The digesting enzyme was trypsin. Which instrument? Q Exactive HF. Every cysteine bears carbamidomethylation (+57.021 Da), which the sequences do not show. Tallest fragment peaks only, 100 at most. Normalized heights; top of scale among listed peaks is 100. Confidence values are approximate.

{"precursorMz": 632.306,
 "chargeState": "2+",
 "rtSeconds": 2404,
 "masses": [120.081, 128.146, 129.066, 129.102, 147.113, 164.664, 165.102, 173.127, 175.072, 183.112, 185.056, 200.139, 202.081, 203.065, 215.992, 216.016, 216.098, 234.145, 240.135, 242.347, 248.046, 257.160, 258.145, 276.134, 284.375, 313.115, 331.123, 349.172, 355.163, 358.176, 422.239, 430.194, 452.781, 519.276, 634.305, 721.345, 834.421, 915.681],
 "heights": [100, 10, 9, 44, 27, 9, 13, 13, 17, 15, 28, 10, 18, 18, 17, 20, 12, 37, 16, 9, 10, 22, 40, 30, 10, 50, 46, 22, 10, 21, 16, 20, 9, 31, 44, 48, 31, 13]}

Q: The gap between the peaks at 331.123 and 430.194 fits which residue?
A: The gap amounts to 99.071; the matching residue is valine (V) at residue mass 99.068.

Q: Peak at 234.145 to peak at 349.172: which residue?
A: The step is 115.027; aspartate (D) has residue mass 115.027 and matches it.

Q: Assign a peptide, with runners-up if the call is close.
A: DSQVLSN(deam)GLDSK - firm

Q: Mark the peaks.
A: 129.102 -> y1-H2O | 147.113 -> y1 | 175.072 -> a2 | 185.056 -> b2-H2O | 203.065 -> b2 | 216.098 -> int(SQ) | 234.145 -> y2 | 313.115 -> b3-H2O | 331.123 -> b3 | 349.172 -> y3 | 430.194 -> b4 | 519.276 -> y5 | 634.305 -> y6 | 721.345 -> y7 | 834.421 -> y8

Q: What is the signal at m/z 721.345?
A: The annotation at m/z 721.345 is y7, which stands for the last 7 residues (SNGLDSK), charge 1+.